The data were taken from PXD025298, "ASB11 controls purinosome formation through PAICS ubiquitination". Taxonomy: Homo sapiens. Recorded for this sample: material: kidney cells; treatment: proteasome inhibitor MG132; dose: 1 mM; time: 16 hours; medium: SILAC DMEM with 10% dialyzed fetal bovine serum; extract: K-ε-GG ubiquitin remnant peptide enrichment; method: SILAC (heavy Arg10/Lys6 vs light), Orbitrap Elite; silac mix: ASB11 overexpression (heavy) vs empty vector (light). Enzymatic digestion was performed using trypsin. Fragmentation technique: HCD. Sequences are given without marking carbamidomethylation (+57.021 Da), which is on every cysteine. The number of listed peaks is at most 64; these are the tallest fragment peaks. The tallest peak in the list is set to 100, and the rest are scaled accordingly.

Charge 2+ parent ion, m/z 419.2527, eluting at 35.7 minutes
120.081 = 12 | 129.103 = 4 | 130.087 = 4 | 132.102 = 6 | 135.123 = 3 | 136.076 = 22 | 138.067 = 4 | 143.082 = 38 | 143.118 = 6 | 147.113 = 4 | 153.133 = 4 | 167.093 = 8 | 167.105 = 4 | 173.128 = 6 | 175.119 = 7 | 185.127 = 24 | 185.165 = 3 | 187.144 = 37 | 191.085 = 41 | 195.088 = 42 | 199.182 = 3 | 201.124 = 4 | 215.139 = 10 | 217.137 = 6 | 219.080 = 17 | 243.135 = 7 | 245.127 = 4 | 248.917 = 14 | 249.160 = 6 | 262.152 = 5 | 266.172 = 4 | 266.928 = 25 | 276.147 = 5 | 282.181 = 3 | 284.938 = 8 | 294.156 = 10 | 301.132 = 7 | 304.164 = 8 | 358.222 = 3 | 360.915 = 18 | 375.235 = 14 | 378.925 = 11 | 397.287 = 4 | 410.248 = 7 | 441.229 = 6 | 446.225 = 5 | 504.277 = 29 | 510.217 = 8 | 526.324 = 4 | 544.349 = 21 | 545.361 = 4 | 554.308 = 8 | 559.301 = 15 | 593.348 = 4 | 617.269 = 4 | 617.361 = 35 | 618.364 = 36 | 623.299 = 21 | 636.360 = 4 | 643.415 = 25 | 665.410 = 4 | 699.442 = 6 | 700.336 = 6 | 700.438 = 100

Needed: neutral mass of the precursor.
836.491 Da [(m/z − 1.00728) × 2].

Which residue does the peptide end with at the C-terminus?
That is arginine (R).

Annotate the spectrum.
120.08 (immonium F), 167.09 (a2), 185.13 (y1), 195.09 (b2), 276.15 (b3-H2O), 294.16 (b3), 304.16 (int GVF), 410.25 (parent-H2O++), 441.23 (b4), 544.35 (y4), 545.36 (y4 M+1), 554.31 (b5), 643.42 (y5), 700.44 (y6)

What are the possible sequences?
HGVFLVR[Label:13C(6)15N(4)]
Confidence: 0.99
Other possibilities: none close

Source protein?
SH2B adapter protein 1 (SH2B1, Q9NRF2), residues 549 to 555 (not unique: other genes encoding it, 2).